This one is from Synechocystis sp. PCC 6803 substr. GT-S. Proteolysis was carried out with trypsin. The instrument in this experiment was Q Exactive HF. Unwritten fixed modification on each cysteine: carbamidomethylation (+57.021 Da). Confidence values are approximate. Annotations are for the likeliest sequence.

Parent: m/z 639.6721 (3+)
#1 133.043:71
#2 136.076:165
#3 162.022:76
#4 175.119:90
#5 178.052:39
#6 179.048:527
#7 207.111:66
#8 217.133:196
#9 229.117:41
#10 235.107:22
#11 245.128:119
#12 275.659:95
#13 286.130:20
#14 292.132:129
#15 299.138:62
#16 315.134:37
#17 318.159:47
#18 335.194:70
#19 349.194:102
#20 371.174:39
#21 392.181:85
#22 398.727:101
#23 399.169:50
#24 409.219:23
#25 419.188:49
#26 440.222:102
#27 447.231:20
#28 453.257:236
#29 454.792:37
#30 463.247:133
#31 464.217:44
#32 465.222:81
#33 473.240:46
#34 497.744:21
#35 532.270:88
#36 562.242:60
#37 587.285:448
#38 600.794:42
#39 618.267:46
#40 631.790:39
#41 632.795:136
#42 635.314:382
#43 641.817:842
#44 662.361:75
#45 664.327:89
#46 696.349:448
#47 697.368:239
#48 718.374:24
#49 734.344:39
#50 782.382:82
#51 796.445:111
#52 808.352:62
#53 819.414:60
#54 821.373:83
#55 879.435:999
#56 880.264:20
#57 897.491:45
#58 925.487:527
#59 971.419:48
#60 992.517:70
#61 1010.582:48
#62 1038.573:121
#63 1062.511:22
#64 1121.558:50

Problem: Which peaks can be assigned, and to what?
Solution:
175.119 → y1
409.219 → y3
635.314 → y5
318.159 → y5^2
782.382 → y6
879.435 → y7
440.222 → y7^2
992.517 → y8
1121.558 → y9
453.257 → b4
275.659 → b5^2
349.194 → b6^2
796.445 → b7
398.727 → b7^2
925.487 → b8
463.247 → b8^2
1038.573 → b9
897.491 → a8
1010.582 → a9
207.111 → SF-CO internal
217.133 → PF-CO internal
229.117 → VE internal
235.107 → SF internal
245.128 → PF internal
473.240 → PFVE internal

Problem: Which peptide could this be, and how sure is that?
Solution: RAPQPFVEIPFPESFR
Chance of being right: 99%
Alternatives: none close

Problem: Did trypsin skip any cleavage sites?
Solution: Yes, 1: after R1.

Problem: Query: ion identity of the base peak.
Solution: The signal at m/z 879.435 is annotated y7: the last 7 residues (PFPESFR), charge 1+.